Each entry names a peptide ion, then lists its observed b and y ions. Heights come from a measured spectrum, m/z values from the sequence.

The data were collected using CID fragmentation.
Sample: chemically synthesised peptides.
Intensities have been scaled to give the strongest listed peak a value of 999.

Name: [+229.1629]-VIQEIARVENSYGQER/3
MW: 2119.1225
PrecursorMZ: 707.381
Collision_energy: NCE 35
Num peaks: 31
304.1616 20 y(2)
329.2386 90 b(1)
442.3227 120 b(2)
489.2416 140 y(4)
491.7149 10 y(8)^2
520.3267 200 b(7)^2
541.2491 40 y(9)^2
569.8609 70 b(8)^2
570.3813 160 b(3)
619.2996 40 y(10)^2
634.3822 490 b(9)^2
652.3049 90 y(5)
654.8182 120 y(11)^2
691.4037 360 b(10)^2
699.4238 350 b(4)
711.3602 20 y(12)^2
734.9197 210 b(11)^2
739.3369 110 y(6)
775.8815 60 y(13)^2
812.5079 130 b(5)
816.4514 280 b(12)^2
839.9108 80 y(14)^2
844.9621 100 b(13)^2
853.3799 350 y(7)
883.5450 70 b(6)
896.4528 470 y(15)^2
908.9914 230 b(14)^2
973.5127 679 b(15)^2
982.4225 999 y(8)
1039.6461 10 b(7)
1081.4908 140 y(9)

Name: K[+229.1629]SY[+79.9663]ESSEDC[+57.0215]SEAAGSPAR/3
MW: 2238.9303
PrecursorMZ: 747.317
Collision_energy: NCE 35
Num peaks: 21
343.2088 50 y(3)
430.2408 30 y(4)
487.2623 100 y(5)
558.2994 50 y(6)
560.7380 20 y(11)^2
618.2552 30 b(8)^2
625.2593 10 y(12)^2
629.3365 40 y(7)
688.3268 10 b(3)
698.2705 30 b(9)^2
712.2913 999 y(14)^2
806.3078 40 b(11)^2
841.8264 70 b(12)^2
845.4112 20 y(9)
877.3449 140 b(13)^2
898.3275 10 y(16)^2
905.8557 60 b(14)^2
941.8435 20 y(17)^2
949.3716 90 b(15)^2
1033.4166 20 b(17)^2
1120.4761 20 b(7)

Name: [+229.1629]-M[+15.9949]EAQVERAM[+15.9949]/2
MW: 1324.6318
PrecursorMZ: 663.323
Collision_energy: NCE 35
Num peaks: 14
377.2056 166 b(1)
393.1915 500 y(3)
506.2482 666 b(2)
522.2341 333 y(4)
545.2816 833 b(7)^2
577.2853 333 b(3)
580.8002 833 b(8)^2
621.3025 500 y(5)
705.3439 333 b(4)
749.3610 166 y(6)
804.4123 500 b(5)
820.3982 999 y(7)
933.4549 833 b(6)
949.4407 500 y(8)

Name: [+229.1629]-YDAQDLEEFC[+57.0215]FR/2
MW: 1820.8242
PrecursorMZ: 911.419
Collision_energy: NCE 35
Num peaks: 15
508.2605 599 b(2)
629.2864 300 y(4)
657.7928 100 y(10)^2
707.3562 100 b(4)
758.3290 400 y(5)
822.3831 999 b(5)
887.3716 400 y(6)
935.4672 100 b(6)
1000.4557 899 y(7)
1064.5098 300 b(7)
1115.4827 100 y(8)
1193.5524 300 b(8)
1314.5784 500 y(10)
1429.6052 200 y(11)
1647.7198 100 b(11)

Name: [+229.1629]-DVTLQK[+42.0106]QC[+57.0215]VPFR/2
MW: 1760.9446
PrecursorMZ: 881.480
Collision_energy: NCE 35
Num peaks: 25
322.1874 10 y(2)
345.1971 899 b(1)
403.7025 30 y(6)^2
419.2401 599 y(3)
444.2656 430 b(2)
478.7843 160 b(6)^2
518.3085 170 y(4)
545.3132 559 b(3)
622.8290 50 b(8)^2
658.3973 480 b(4)
659.8505 100 y(10)^2
678.3392 320 y(5)
786.4559 929 b(5)
794.4238 10 b(11)^2
806.3978 410 y(6)
956.5614 460 b(6)
976.5033 729 y(7)
1084.6200 370 b(7)
1104.5619 859 y(8)
1217.6460 669 y(9)
1244.6506 420 b(8)
1318.6936 999 y(10)
1343.7190 689 b(9)
1417.7621 699 y(11)
1587.8402 140 b(11)

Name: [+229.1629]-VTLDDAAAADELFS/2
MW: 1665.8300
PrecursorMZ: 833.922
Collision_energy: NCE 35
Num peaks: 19
329.2386 77 b(1)
430.2863 38 b(2)
495.2449 77 y(4)
543.3704 77 b(3)
610.2719 192 y(5)
658.3973 77 b(4)
681.3090 231 y(6)
752.3461 384 y(7)
773.4243 115 b(5)
823.3832 38 y(8)
844.4614 231 b(6)
915.4985 730 b(7)
986.5356 730 b(8)
1057.5728 999 b(9)
1124.4742 38 y(11)
1172.5996 154 b(10)
1301.6422 346 b(11)
1338.6060 115 y(13)
1414.7263 307 b(12)

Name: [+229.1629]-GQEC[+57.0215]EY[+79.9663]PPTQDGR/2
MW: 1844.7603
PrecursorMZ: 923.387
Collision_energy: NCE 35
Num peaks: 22
287.1917 40 b(1)
347.1674 20 y(3)
385.6932 20 y(7)^2
415.2502 70 b(2)
475.2259 60 y(4)
544.2928 190 b(3)
576.2736 20 y(5)
673.3264 60 y(6)
704.3235 80 b(4)
716.2659 20 y(11)^2
770.3792 909 y(7)
833.3661 569 b(5)
1013.4088 240 y(8)
1076.3958 999 b(6)
1142.4514 30 y(9)
1173.4485 40 b(7)
1302.4821 50 y(10)
1371.5490 20 b(9)
1431.5247 10 y(11)
1499.6075 10 b(10)
1614.6345 320 b(11)
1671.6559 40 b(12)

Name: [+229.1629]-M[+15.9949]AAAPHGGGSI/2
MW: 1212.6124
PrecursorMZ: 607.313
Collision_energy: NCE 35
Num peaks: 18
219.1339 10 y(2)
377.2056 50 b(1)
390.1983 150 y(5)
412.7180 360 b(6)^2
441.2287 360 b(7)^2
448.2427 40 b(2)
469.7394 350 b(8)^2
498.2502 589 b(9)^2
519.2798 190 b(3)
527.2573 250 y(6)
541.7662 889 b(10)^2
590.3170 999 b(4)
624.3100 410 y(7)
687.3697 50 b(5)
695.3471 70 y(8)
766.3842 30 y(9)
824.4286 440 b(6)
837.4213 50 y(10)

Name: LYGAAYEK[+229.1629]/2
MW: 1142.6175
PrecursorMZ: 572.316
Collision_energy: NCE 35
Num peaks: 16
277.1547 110 b(2)
334.1761 220 b(3)
370.2130 50 y(4)^2
376.2757 689 y(1)
405.2133 220 b(4)
405.7316 180 y(5)^2
434.2423 220 y(6)^2
476.2504 460 b(5)
505.3183 989 y(2)
515.7740 70 y(7)^2
639.3137 310 b(6)
668.3817 999 y(3)
739.4188 480 y(4)
768.3563 130 b(7)
810.4559 70 y(5)
867.4774 300 y(6)